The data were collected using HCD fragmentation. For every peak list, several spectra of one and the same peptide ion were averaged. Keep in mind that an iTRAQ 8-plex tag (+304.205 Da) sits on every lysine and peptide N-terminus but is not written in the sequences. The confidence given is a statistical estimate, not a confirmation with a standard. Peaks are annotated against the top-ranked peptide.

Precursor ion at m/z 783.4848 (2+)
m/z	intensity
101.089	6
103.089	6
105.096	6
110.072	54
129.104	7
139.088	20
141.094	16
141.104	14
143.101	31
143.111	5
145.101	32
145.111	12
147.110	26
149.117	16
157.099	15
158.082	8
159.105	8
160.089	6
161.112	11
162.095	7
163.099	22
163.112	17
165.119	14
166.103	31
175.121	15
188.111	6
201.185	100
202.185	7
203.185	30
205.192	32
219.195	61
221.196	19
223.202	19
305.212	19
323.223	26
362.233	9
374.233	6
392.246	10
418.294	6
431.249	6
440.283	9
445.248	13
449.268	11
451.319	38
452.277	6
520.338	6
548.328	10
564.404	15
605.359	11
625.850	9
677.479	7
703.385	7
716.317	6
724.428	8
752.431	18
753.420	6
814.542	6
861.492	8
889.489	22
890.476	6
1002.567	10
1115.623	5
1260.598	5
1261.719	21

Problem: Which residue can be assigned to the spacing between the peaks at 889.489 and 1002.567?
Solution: The spacing comes out at 113.078. That corresponds to leucine or isoleucine (L/I), residue mass 113.084.

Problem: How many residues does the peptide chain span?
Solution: Residue count: 9.

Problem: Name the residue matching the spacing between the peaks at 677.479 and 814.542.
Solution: Measured gap 137.063 versus residue mass 137.059: a match to histidine (H).

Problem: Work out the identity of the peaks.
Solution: [(110.072, "Imm-H"), (451.319, "y1+"), (889.489, "b6+"), (305.212, "tag ion"), (752.431, "b5+"), (564.404, "y2+"), (445.248, "b6++"), (449.268, "b2+"), (605.359, "b4+"), (392.246, "b1+"), (548.328, "b3+"), (1002.567, "b7+"), (724.428, "a5+"), (861.492, "a6+"), (677.479, "y3+"), (431.249, "b2-H2O+"), (814.542, "y4+"), (520.338, "a3+")]

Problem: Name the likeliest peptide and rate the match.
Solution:
  SGVGFHILK, 99%

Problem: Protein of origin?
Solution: Chaperone SurA (surA, P0ABZ6), residues 261 to 269.

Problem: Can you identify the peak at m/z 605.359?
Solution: m/z 605.359 represents b4+, namely the first 4 residues (SGVG), charge 1+.

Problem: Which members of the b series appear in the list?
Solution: b1, b2, b3, b4, b5, b6 and b7.